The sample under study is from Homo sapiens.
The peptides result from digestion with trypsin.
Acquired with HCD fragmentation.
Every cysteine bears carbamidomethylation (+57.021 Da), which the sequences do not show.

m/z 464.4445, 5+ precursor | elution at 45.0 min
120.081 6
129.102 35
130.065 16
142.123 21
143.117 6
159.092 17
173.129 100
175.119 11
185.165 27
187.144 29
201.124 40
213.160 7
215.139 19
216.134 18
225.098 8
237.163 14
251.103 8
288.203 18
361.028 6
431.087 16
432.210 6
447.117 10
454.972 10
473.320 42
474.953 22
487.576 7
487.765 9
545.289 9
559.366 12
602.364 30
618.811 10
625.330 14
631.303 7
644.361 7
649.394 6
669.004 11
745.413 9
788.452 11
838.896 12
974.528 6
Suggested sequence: ITVISKTDSHFDWWEGKLR
Reliability: 99%
Mods: none; Elemental formula: C107H160N28O30; Precursor mass error: +0.3 ppm; Organism: Homo sapiens; Residues whose order the peaks leave open: I1-T2, S5-K6, T7-D8, S9-H10, F11-D12, G16-K17
Matched peaks:
y1: 175.12
y2: 288.20
y4: 473.32
y4 2+: 237.16
y5: 602.36
y7: 974.53
y7 2+: 487.77
y9 2+: 618.81
y11 3+: 487.58
y13 2+: 838.90
y15 3+: 631.30
y16 3+: 669.00
b2: 215.14
a2: 187.14
internal SKTD: 432.21
imm(F): 120.08
imm(W): 159.09